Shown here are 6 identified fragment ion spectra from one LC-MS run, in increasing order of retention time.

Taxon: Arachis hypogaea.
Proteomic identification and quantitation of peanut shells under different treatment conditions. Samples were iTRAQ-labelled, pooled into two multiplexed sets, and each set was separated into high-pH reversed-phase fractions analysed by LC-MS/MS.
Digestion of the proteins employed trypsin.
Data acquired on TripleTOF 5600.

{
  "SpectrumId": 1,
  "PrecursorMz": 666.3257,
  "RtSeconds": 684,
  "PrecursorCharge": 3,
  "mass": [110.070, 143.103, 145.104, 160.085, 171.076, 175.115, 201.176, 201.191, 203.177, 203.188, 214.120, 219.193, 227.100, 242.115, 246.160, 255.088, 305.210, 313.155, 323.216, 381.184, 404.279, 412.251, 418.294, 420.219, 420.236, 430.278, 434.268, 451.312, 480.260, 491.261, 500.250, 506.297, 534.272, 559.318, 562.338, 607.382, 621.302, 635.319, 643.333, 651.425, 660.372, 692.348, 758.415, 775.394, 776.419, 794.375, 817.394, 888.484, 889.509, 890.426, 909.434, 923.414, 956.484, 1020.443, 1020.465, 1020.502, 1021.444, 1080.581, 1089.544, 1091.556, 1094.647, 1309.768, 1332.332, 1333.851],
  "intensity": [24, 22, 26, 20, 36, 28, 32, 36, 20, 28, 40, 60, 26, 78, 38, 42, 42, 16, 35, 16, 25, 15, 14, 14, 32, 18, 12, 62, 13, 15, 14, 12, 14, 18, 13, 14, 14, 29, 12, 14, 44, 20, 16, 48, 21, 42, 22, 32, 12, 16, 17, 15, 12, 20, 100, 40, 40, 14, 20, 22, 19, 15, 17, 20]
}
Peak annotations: 246.16 (y2 +AR), 430.28 (y4 +AL), 559.32 (y5 +E), 660.37 (y6 +T), 775.39 (y7 +D), 888.48 (y8 +L), 1089.54 (y10 +NS), 420.24 (b1 +(+304.21)-D), 635.32 (b3 +SQ), 692.35 (b4 +G), 643.33 (y6-NH3), 890.43 (b6-H2O), 305.21 (intact tag)
Ranking:
1. (+304.21)-DSQGSENSLDTEALAR [99%]
Species: Arachis hypogaea | Neutral mass: 1995.955 Da | Stretches of unproven order: S2-Q3, S5-E6, N7-S8, A13-L14, A15-R16

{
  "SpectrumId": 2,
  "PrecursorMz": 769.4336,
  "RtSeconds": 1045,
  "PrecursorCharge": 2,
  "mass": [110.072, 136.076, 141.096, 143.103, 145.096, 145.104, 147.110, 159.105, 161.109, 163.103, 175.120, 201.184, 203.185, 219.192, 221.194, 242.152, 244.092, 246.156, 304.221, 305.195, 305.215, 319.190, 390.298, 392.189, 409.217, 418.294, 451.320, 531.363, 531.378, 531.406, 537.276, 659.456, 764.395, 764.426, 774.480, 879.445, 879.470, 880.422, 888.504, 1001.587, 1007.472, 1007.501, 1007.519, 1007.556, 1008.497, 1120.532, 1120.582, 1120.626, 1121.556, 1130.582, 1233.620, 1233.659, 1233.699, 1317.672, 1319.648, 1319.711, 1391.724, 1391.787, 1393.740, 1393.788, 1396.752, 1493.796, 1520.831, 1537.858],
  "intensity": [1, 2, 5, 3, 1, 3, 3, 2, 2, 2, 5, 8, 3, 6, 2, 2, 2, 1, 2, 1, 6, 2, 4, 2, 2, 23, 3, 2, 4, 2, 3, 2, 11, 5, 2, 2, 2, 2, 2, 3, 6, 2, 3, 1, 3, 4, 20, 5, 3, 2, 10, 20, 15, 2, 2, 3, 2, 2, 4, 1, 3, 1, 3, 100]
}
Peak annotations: 175.12 (y1 +R), 246.16 (y2 +A), 409.22 (y3 +Y), 537.28 (y4 +Q), 764.40 (y6 +NI), 1007.50 (y8 +QD), 1120.58 (y9 +I), 418.29 (b1 +(+304.21)-I), 531.38 (b2 +I), 888.50 (b5 +QDN), 1001.59 (b6 +I), 392.19 (y3-NH3), 390.30 (a1), 1537.86 (parent), 136.08 (Y immonium)
Ranking:
1. (+304.21)-IIQDNIQYAR [99%]
Neutral mass: 1536.853 Da | Stretches of unproven order: Q3-D4

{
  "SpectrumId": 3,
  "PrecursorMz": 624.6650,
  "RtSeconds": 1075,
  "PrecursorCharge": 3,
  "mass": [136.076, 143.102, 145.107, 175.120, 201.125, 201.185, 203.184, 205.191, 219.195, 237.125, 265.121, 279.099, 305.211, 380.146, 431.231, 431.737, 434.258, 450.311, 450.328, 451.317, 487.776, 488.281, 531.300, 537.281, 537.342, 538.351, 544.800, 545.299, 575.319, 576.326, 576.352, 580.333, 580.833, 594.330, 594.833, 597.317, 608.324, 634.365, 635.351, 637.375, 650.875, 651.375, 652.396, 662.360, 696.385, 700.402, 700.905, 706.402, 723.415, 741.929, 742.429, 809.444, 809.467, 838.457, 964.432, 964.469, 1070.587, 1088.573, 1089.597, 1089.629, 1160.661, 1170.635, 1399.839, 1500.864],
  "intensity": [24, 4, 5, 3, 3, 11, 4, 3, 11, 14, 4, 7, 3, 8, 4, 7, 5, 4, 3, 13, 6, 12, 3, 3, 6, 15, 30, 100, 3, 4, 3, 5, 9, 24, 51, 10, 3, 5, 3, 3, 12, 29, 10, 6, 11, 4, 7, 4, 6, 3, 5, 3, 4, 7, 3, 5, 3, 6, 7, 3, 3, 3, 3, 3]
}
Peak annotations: 175.12 (y1 +R), 537.28 (y5), 608.32 (y6 +A), 964.47 (y11), 434.26 (b1 +(+304.21)-E), 597.32 (b2 +Y), 696.39 (b3 +V), 809.47 (b4 +I), 136.08 (Y immonium)
Ranking:
1. (+304.21)-EYVIVGGGNAAGYAAR [90%]
Neutral mass: 1870.973 Da | Stretches of unproven order: G6-A10, G12-A15

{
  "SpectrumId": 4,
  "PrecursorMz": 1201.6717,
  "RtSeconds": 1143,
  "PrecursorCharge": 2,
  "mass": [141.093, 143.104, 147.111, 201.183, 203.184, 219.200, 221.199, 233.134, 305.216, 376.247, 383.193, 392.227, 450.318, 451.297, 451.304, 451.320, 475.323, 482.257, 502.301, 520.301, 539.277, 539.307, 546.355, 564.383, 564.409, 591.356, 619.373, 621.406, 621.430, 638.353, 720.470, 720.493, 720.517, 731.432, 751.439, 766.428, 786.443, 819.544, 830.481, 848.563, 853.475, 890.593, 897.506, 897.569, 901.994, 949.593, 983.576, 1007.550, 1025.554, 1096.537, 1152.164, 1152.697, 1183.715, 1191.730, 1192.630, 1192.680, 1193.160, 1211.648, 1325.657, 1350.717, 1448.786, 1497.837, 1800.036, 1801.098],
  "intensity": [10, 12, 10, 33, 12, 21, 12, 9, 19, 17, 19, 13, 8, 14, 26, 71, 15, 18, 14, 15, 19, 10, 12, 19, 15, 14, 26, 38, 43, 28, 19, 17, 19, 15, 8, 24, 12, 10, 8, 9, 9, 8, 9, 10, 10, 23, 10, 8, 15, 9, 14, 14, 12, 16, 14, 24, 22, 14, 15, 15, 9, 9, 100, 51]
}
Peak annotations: 451.32 (y1 +K(+304.21)), 564.41 (y2 +I), 621.43 (y3 +G), 720.49 (y4 +V), 848.56 (y5 +Q), 949.59 (y6 +T), 1448.79 (y11), 520.30 (b2 +(+304.21)-SQ), 619.37 (b3 +V), 766.43 (b4 +F), 853.48 (b5 +S), 1025.55 (b7 +TA), 1325.66 (b10 +ADN), 502.30 (b2-H2O), 1007.55 (b7-H2O), 1193.16 (parent-NH3++)
Ranking:
1. (+304.21)-SQVFSTAADNQTQVGIK(+304.21) [98%]
Neutral mass: 2401.329 Da | Stretches of unproven order: S1-Q2, A8-N10

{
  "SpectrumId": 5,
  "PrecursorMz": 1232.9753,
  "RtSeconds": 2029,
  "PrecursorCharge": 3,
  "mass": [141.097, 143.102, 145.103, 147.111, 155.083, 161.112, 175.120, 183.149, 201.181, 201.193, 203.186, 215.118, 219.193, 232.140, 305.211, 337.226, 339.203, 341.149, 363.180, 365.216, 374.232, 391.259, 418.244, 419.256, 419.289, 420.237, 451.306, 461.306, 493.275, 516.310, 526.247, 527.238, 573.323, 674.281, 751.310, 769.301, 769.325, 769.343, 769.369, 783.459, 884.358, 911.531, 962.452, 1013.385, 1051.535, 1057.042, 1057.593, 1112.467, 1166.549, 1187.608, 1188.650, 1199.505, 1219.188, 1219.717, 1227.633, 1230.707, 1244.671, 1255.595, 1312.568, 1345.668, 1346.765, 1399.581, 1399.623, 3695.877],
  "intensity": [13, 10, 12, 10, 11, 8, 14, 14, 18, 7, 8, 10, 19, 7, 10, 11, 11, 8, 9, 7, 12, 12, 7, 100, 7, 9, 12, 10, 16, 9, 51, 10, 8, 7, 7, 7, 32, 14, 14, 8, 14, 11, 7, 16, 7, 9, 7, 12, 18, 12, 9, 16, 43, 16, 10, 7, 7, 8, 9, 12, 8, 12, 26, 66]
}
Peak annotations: 175.12 (y1 +R), 232.14 (y2 +G), 363.18 (y3 +M), 526.25 (y4 +Y), 769.33 (y6 +QD), 884.36 (y7 +D), 1013.39 (y8 +E), 1112.47 (y9 +V), 1199.51 (y10 +S), 1312.57 (y11 +L), 1399.62 (y12 +S), 1057.04 (y16++), 419.26 (b1 +(+304.21)-N), 516.31 (b2 +P), 573.32 (b3 +G), 783.46 (b5 +PL), 911.53 (b6 +Q), 1244.67 (b9 +FEG), 215.12 (y2-NH3), 751.31 (y6-H2O), 1227.63 (b9-NH3), 391.26 (a1), 155.08 (internal-PG), 339.20 (internal-PLQ), 365.22 (internal-PGPL), 493.28 (internal-PGPLQ), 305.21 (intact tag)
Ranking:
1. (+304.21)-NPGPLQFEGPGADAK(+304.21)PISLSVEDQDYMGR [99%]
Species: Arachis hypogaea | Neutral mass: 3695.904 Da | Stretches of unproven order: P4-L5, F7-G9, P10-D13, A14-I17, Q24-D25

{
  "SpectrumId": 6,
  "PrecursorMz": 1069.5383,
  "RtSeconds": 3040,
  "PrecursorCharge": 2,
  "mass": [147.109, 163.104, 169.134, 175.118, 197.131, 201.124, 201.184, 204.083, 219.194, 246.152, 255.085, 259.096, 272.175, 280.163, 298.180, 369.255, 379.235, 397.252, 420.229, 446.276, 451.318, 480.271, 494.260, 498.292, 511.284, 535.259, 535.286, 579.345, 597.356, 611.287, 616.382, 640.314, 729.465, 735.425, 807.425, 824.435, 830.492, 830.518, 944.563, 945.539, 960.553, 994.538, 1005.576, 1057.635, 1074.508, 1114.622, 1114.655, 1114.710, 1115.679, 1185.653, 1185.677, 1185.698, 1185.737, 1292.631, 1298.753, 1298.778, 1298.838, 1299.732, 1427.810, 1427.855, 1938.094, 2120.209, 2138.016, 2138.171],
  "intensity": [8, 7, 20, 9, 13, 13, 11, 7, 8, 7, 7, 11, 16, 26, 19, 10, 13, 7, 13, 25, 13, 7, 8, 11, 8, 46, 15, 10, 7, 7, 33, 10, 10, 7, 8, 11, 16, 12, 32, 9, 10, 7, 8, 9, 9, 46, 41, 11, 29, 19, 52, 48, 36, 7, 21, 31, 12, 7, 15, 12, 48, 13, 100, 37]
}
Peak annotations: 175.12 (y1 +R), 272.18 (y2 +P), 1074.51 (y8), 1292.63 (y10 +FA), 535.26 (b2 +(+304.21)-DD)
Ranking:
1. (+304.21)-DDPTIFAWELMNEPR [90%]
Neutral mass: 2137.062 Da | Stretches of unproven order: D1-D2, P3-I5, F6-A7, W8-E13